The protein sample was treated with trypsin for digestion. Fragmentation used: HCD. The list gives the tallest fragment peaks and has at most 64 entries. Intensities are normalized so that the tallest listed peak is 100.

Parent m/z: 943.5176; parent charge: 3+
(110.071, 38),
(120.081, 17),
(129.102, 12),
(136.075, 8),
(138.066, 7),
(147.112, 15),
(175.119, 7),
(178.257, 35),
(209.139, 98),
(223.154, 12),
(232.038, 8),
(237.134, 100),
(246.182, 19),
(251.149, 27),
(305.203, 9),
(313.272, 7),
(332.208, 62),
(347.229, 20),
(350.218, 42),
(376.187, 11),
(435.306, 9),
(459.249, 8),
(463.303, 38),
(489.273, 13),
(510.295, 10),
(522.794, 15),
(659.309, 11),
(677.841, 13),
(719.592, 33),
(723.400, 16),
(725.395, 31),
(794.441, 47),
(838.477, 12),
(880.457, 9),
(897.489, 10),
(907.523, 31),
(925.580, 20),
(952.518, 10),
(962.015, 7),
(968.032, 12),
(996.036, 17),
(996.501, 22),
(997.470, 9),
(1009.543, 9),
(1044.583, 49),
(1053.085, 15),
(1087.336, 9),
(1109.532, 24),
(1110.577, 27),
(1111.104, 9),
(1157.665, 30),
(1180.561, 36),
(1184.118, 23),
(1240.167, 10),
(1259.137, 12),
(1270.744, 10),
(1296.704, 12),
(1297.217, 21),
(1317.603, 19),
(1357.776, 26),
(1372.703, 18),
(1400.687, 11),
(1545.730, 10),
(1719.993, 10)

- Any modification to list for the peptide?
  No, none.

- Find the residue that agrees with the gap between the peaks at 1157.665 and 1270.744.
  The gap is 113.079, which matches leucine or isoleucine (L/I), residue mass 113.084.

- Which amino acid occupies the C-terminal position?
  Lysine, symbol K.

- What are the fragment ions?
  {"147.112": "y1", "246.182": "y2", "347.229": "y3", "510.295": "y4", "723.400": "y7", "794.441": "y8", "907.523": "y9", "1044.583": "y10", "522.794": "y10 2+", "1157.665": "y11", "1270.744": "y12", "1357.776": "y13", "996.036": "y20 2+", "1240.167": "y24 2+", "1296.704": "y25 2+", "237.134": "b2", "350.218": "b3", "463.303": "b4", "725.395": "b6", "838.477": "b7", "952.518": "b9", "1009.543": "b10", "1110.577": "b11", "1372.703": "b13", "129.102": "y1-H2O", "332.208": "b3-H2O", "677.841": "b13-H2O 2+", "209.139": "a2", "435.306": "a4", "223.154": "internal LH-CO", "251.149": "internal LH", "376.187": "internal IFD", "489.273": "internal LIFD", "110.071": "immonium H", "120.081": "immonium F", "136.075": "immonium Y"}

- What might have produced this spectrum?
  1. HVLIFDLGGGTFDVSLLHIAGGVYTVK 99%

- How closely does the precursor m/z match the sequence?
  A theoretical m/z of 943.5164 puts the error at +1.3 ppm.